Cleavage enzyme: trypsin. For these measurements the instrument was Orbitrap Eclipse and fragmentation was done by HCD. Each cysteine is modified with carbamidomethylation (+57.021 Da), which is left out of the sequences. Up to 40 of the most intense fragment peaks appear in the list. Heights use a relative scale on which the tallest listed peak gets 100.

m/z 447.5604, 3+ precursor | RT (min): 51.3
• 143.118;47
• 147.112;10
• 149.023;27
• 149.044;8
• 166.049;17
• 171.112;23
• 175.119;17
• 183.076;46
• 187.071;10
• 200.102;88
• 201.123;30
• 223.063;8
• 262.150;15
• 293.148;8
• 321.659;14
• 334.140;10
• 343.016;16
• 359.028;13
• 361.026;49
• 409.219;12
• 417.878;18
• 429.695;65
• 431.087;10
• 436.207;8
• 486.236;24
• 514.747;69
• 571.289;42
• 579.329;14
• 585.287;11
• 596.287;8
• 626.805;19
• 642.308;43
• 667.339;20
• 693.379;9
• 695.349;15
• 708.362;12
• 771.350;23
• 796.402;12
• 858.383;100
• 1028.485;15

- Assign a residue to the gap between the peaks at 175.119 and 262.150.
  The residue matching the gap of 87.031 is serine (S), residue mass 87.032.

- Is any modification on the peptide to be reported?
  Modifications to report: none.

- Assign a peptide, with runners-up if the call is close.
  AQLGISEGHWSR
Estimated probability: 0.99

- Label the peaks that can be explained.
  143.118 [int(LG-28)], 171.112 [int(LG)], 175.119 [y1], 183.076 [b2-17], 187.071 [int(EG)], 200.102 [b2], 201.123 [int(IS)], 262.150 [y2], 293.148 [y4(2+)], 321.659 [y5(2+)], 429.695 [y7(2+)], 486.236 [y8(2+)], 514.747 [y9(2+)], 571.289 [y10(2+)], 585.287 [y4], 626.805 [y11-17(2+)], 642.308 [y5], 771.350 [y6], 858.383 [y7], 1028.485 [y9]

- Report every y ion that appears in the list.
  y1, y2, y4, y5, y6, y7, y8, y9 and y10.

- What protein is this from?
  Thrombomodulin (Thbd, A0A8C2LUW1), residues 226 to 237.